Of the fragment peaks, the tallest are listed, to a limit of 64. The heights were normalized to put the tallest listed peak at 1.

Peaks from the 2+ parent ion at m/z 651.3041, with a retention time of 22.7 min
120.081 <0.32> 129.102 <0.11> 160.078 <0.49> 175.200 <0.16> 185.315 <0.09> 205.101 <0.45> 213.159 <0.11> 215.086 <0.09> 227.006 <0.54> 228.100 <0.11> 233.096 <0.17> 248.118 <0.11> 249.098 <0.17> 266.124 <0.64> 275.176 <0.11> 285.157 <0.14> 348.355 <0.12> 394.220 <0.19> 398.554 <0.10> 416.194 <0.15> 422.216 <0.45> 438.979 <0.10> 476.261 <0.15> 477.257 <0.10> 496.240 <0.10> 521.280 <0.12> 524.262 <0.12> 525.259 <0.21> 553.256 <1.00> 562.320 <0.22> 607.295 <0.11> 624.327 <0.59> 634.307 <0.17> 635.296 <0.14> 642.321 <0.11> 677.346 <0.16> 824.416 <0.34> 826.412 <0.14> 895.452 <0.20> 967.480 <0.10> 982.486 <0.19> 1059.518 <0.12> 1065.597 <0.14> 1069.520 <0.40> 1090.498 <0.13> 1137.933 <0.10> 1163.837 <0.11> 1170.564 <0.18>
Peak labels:
y5	562.320
y6 +D	677.346
y7 +F	824.416
y8 +A	895.452
y9 +S	982.486
y10 +S	1069.520
y11 +T	1170.564
b2 +MT	233.096
y1-H2O	129.102
b2-H2O	215.086
a2	205.101
imm(F)	120.081
Best candidate: MTSSAFDTSQVK - very strong
Mods: none
Elemental formula: C54H88N14O21S
Monoisotopic mass: 1300.5969 Da
Error: -2.5 ppm
Share of listed intensity explained: 27%
Bonds covered: 7 of 11
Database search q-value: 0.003
From protein: Spectrin alpha chain, non-erythrocytic 1 (SPTAN1, Q13813)
Protein's organism: Homo sapiens
Neutral mass: 1300.594 Da
Cleavage: one end was not made by the enzyme
Stretches of unproven order: T8-K12

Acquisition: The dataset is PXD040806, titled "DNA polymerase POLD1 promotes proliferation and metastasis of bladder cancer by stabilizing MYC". Material from Homo sapiens was analysed. Sample details: strain: HEK 293T; material: cells; extract: anti-Flag immunoprecipitate. The digesting enzyme was trypsin. Tandem mass spectra were obtained on Orbitrap Exploris 480 by means of HCD fragmentation.